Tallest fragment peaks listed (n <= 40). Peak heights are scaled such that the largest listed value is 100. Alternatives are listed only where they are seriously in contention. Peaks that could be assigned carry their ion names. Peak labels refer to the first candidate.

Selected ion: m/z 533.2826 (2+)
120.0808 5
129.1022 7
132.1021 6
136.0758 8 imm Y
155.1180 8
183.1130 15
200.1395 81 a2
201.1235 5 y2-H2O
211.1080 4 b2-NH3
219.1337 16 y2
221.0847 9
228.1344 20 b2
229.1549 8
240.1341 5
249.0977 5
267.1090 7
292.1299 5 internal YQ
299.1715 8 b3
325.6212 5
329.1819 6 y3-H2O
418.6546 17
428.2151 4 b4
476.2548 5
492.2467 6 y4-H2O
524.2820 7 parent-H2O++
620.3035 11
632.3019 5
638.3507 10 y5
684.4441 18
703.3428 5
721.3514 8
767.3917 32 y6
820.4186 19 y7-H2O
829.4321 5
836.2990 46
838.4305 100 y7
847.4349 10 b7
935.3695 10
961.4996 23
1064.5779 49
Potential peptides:
1. NLAEKYQTV (0.99)
Matched intensity: 55%
Backbone bonds with an ion: 4 of 8
Protein: Squalene synthase (FDFT1, P37268)
Protein positions: 134-142
Organism: Homo sapiens
Measured neutral mass: 1064.551 Da
Stretches of unproven order: N1-L2, K5-Q7, T8-V9

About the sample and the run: The origin of the sample is Homo sapiens. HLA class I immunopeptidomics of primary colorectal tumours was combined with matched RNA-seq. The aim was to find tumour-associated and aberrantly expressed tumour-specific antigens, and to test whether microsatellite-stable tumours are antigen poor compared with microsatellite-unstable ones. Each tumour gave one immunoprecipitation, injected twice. Sample conditions: material: primary tumor tissue (colon); clinical group: colorectal adenocarcinoma; extract: HLA class I peptides (W6/32 immunoprecipitation). The peptides were measured without protease digestion. The mass spectrometer used for acquisition was Orbitrap Ascend.